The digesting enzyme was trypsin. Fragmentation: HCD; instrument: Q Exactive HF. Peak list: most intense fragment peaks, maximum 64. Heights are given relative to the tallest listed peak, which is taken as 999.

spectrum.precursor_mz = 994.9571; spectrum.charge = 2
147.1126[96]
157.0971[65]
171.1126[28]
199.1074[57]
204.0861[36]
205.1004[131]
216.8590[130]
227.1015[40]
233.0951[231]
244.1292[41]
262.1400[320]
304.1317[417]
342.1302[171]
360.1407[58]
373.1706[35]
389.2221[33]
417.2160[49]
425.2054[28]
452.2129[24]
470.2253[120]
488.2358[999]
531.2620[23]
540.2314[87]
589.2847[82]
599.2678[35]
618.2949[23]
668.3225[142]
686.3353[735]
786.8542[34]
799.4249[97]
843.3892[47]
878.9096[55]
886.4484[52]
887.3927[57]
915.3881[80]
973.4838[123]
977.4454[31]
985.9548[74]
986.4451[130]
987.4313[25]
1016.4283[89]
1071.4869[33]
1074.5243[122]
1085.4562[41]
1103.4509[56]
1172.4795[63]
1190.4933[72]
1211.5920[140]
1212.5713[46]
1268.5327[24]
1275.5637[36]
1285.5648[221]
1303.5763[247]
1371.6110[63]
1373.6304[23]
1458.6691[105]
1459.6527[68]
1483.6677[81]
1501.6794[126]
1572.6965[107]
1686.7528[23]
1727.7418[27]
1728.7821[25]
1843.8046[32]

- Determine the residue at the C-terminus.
  Lysine, K.

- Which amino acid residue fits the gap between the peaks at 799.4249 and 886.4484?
  The two peaks differ by 87.0235; this matches serine (S), residue mass 87.0320.

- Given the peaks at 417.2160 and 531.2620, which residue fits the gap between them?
  It works out to 114.0460, which fits asparagine (N) (residue mass 114.0429).

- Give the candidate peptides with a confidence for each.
  TMALNSC(+57.02)HTSSLPTPEDK (99%)

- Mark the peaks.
  147.1126 = y1, 171.1126 = int(PT-CO), 199.1074 = int(PT), 205.1004 = a2, 227.1015 = int(PE), 233.0951 = b2, 244.1292 = y2-H2O, 262.1400 = y2, 304.1317 = b3, 342.1302 = int(PED), 373.1706 = y3-H2O, 389.2221 = a4, 417.2160 = b4, 425.2054 = int(PTPE), 470.2253 = y4-H2O, 488.2358 = y4, 531.2620 = b5, 540.2314 = int(PTPED), 589.2847 = y5, 618.2949 = b6, 668.3225 = y6-H2O, 686.3353 = y6, 786.8542 = y14^2+, 799.4249 = y7, 843.3892 = y15^2+, 878.9096 = y16^2+, 886.4484 = y8, 915.3881 = b8, 973.4838 = y9, 985.9548 = p-H2O^2+, 986.4451 = p-NH3^2+, 1016.4283 = b9, 1074.5243 = y10, 1085.4562 = b10-H2O, 1103.4509 = b10, 1172.4795 = b11-H2O, 1190.4933 = b11, 1211.5920 = y11, 1285.5648 = b12-H2O, 1303.5763 = b12, 1371.6110 = y12, 1458.6691 = y13, 1483.6677 = b14-H2O, 1501.6794 = b14, 1572.6965 = y14, 1727.7418 = b16

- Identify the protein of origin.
  Prolactin (PRL, P01239), residues 82 to 99 (shared; other genes: 1).

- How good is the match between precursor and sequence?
  m/z calculated: 994.9562. Resulting error: +0.9 ppm.